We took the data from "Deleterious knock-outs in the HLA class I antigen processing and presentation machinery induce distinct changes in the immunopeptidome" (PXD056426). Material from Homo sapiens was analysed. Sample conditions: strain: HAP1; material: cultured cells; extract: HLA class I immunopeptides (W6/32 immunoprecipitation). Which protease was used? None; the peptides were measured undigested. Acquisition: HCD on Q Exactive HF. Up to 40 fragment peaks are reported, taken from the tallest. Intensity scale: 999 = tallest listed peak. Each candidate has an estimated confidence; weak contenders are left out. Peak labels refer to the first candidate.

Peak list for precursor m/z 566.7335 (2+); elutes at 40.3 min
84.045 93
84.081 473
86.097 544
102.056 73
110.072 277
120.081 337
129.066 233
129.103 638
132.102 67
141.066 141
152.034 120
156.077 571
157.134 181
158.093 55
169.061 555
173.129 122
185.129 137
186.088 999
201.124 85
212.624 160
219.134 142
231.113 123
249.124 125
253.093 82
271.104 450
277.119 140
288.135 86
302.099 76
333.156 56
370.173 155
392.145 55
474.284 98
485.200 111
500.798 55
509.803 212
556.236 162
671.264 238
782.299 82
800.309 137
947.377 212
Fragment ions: 156.077: y1, 271.104: y2, 370.173: y3, 485.200: y4, 556.236: y5, 671.264: y6, 800.309: y7, 947.377: y8, 186.088: b2, 333.156: b3, 253.093: y2-H2O, 782.299: y7-H2O, 169.061: b2-NH3, 158.093: a2, 249.124: FE-CO internal, 277.119: FE internal, 302.099: DAD internal, 392.145: FED internal, 84.045: immonium E-H2O, 102.056: immonium E, 110.072: immonium H, 120.081: immonium F
Call: GQFEDADVDH (secure, 99%)
PTMs: none
Chemical formula: C47H65N13O20
Monoisotopic mass: 1131.4469 Da
Precursor neutral mass: 1131.452 Da
Order taken from the database: G1-Q2